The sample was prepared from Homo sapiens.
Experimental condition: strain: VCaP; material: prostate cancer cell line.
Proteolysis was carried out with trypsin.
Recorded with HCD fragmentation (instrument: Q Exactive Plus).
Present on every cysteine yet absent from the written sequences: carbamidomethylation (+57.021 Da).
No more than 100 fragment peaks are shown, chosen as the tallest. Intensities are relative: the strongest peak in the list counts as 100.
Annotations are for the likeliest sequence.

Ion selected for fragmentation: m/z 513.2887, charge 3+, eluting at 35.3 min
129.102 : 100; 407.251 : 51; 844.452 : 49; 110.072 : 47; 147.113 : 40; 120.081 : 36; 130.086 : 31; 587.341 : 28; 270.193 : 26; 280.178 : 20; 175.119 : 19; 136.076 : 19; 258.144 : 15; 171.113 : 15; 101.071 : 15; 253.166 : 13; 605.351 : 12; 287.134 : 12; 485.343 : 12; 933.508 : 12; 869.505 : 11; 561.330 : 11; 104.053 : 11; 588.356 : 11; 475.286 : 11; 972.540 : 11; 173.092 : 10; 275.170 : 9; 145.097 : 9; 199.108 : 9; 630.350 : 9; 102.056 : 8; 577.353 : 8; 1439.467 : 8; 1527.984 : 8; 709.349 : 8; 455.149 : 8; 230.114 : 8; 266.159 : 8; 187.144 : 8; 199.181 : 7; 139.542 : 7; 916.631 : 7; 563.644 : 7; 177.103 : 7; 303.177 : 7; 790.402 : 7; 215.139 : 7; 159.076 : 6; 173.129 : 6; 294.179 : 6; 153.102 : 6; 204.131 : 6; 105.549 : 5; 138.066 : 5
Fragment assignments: y1 147.113, y2 275.170, y4 475.286, y8 933.508, b2 270.193, b3 407.251, b3^2 204.131, b5 605.351, b5^2 303.177, y1-H2O 129.102, y1-NH3 130.086, y2-NH3 258.144, y8-CH4SO 869.505, b2-NH3 253.166, b5-H2O 587.341, a5 577.353, Q immonium 101.071, M immonium 104.053, H immonium 110.072
Sequences that fit: {"LRHPTPTM(ox)LSIQK": "99%"}
Modifications: oxidation on M8
Calculated monoisotopic mass: 1536.8446 Da
Precursor error: -0.2 ppm
Share of listed intensity explained: 53%
Cleavages seen: 6 of 12
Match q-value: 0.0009
Observed mass: 1536.844 Da